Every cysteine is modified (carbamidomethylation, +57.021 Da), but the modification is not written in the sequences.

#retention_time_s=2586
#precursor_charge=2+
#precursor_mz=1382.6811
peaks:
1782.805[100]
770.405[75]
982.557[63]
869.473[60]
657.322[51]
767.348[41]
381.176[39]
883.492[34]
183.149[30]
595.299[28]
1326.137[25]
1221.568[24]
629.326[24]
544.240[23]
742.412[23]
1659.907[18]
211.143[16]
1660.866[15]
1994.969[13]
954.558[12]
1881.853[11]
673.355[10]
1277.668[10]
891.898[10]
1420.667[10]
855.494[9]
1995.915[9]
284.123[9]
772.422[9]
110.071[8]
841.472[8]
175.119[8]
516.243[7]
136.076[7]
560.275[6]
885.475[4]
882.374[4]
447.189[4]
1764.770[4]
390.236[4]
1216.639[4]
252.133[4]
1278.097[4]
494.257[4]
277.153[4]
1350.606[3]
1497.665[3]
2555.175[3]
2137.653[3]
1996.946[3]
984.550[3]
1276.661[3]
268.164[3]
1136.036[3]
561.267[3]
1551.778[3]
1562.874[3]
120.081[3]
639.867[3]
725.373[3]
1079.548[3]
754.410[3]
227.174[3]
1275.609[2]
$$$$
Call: LPPGEYILVPSTFEPNKDGDFCIR [high, 99%]
Modified residues: only the fixed ones; Chemical formula: C126H190N30O38S; Backbone bonds with an ion: 14 of 23; From protein: Calpain-2 catalytic subunit (CAPN2, P17655); Protein positions: 477-500; Organism: Homo sapiens; Precursor neutral mass: 2763.348 Da; Stretches of unproven order: P3-E5, P10-T12, P15-K17, G19-D20, F21-I23
What each peak is:
| m/z | ion |
|---|---|
| 1782.805 | y15 |
| 770.405 | b7 |
| 982.557 | b9 |
| 657.322 | b6 |
| 767.348 | y6 |
| 381.176 | int. PPGE |
| 883.492 | b8 |
| 183.149 | a2 |
| 595.299 | y4 |
| 1326.137 | y23(2+) |
| 1221.568 | y10 |
| 629.326 | a6 |
| 544.240 | int. PPGEY |
| 742.412 | a7 |
| 211.143 | b2 |
| 1994.969 | y17 |
| 954.558 | a9 |
| 673.355 | int. PGEYIL |
| 891.898 | y15(2+) |
| 855.494 | a8 |
| 284.123 | int. PGE |
| 175.119 | y1 |
| 136.076 | imm Y |
| 882.374 | y7 |
| 447.189 | int. PGEY |
| 390.236 | int. YIL |
| 252.133 | int. PPG |
| 494.257 | b5 |
| 277.153 | int. YI |
| 1350.606 | y11 |
| 1497.665 | y12 |
| 120.081 | imm F |
| 227.174 | int. IL |

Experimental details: Organism: Homo sapiens. For these spectra the fragmentation method was HCD.